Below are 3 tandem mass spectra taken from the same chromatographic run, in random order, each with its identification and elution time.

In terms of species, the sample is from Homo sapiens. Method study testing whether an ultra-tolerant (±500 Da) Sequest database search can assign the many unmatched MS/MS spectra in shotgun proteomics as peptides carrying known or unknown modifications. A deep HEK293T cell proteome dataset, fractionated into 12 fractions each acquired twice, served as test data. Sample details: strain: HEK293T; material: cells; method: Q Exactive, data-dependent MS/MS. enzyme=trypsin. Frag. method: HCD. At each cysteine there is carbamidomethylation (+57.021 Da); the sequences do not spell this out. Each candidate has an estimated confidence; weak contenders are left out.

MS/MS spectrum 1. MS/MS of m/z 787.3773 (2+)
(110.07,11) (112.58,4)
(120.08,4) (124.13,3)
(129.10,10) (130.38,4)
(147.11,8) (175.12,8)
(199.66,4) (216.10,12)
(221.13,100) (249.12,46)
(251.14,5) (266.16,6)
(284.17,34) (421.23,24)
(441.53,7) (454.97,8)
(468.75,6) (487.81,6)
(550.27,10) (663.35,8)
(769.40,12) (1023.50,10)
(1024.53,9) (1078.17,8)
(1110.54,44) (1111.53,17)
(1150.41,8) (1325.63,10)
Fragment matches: y1 at 147.11, y2 at 284.17, y3 at 421.23, y4 at 550.27, y8 at 1023.50, y9 at 1110.54, y11 at 1325.63, b2 at 249.12, y1-H2O at 129.10, y2-H2O at 266.16, a2 at 221.13, SQ internal at 216.10, immonium H at 110.07, immonium F at 120.08
Putative peptide: TFSQSCSLLEHHK (99%)
Retention time: 75.2 min

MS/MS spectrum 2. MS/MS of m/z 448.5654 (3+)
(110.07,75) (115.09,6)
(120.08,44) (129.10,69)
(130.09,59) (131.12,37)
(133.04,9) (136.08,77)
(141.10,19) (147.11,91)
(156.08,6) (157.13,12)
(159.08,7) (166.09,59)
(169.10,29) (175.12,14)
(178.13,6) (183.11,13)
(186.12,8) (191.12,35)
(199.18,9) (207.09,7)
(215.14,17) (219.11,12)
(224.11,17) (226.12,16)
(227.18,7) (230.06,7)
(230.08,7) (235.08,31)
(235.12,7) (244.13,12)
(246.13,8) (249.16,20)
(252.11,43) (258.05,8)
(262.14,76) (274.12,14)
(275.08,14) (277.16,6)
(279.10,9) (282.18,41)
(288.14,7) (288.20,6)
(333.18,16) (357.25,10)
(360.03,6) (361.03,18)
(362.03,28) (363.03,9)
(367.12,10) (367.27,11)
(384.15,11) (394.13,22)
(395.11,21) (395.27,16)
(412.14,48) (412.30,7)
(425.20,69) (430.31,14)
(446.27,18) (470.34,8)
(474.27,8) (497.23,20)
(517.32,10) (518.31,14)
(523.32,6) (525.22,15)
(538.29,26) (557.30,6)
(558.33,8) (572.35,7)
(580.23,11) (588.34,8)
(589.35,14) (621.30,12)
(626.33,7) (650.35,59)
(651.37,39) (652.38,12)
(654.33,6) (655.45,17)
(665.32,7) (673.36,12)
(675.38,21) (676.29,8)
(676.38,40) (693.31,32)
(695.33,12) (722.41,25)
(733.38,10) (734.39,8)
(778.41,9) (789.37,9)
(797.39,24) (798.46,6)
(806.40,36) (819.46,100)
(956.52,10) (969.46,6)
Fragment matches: y1 at 147.11, y2 at 262.14, y3 at 425.20, y4 at 538.29, y5 at 651.37, y6 at 722.41, y7 at 819.46, y8 at 956.52, b2 at 274.12, b4 at 525.22, b6 at 693.31, b7 at 806.40, y1-H2O at 129.10, y1-NH3 at 130.09, y2-H2O at 244.13, b6-NH3 at 676.29, b7-NH3 at 789.37, a2 at 246.13, a4 at 497.23, a6 at 665.32, a7 at 778.41, PAL internal at 282.18, PALI internal at 395.27, CNH internal at 412.14, PALIY internal at 558.33, PALIYD internal at 673.36, immonium H at 110.07, immonium C(cam) at 133.04, immonium Y at 136.08
Putative peptide: LCNHPALIYDK (99%)
Retention time: 80.3 min

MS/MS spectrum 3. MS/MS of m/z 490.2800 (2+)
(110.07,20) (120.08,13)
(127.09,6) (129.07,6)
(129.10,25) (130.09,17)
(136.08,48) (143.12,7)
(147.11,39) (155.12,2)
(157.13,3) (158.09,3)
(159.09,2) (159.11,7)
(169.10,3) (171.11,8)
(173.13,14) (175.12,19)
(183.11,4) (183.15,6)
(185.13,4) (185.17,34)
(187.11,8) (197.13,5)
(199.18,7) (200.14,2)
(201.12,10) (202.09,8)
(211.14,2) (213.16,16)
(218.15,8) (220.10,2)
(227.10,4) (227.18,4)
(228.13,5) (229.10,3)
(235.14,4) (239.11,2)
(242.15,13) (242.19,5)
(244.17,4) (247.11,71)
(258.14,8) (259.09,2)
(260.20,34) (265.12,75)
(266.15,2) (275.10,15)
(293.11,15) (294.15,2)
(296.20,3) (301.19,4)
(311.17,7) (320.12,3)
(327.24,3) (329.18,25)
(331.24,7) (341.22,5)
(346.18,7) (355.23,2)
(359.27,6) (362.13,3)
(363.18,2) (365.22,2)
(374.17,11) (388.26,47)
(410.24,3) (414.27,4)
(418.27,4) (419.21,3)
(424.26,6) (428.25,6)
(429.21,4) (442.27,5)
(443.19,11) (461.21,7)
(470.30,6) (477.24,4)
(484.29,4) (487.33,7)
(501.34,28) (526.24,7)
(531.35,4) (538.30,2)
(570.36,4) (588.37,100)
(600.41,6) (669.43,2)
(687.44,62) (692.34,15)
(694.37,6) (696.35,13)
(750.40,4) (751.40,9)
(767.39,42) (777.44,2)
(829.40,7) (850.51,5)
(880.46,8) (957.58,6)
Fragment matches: y1 at 147.11, y2 at 260.20, y3 at 331.24, y4 at 388.26, y5 at 501.34, y6 at 588.37, y7 at 687.44, b2 at 293.11, y1-H2O at 129.10, y1-NH3 at 130.09, y2-H2O at 242.19, y6-H2O at 570.36, y7-H2O at 669.43, b2-H2O at 275.10, b3-H2O at 374.17, b4-H2O at 461.21, a2 at 265.12, GA internal at 129.07, LG-CO internal at 143.12, AL-CO internal at 157.13, VS-CO internal at 159.11, VS-H2O internal at 169.10, LG internal at 171.11, SL-CO internal at 173.13, SL-H2O internal at 183.11, AL internal at 185.13, VS internal at 187.11, SL internal at 201.12, LGA internal at 242.15, SLGA internal at 329.18, LGAL internal at 355.23, immonium Y at 136.08
Putative peptide: EYVSLGALK (98%)
Retention time: 126.0 min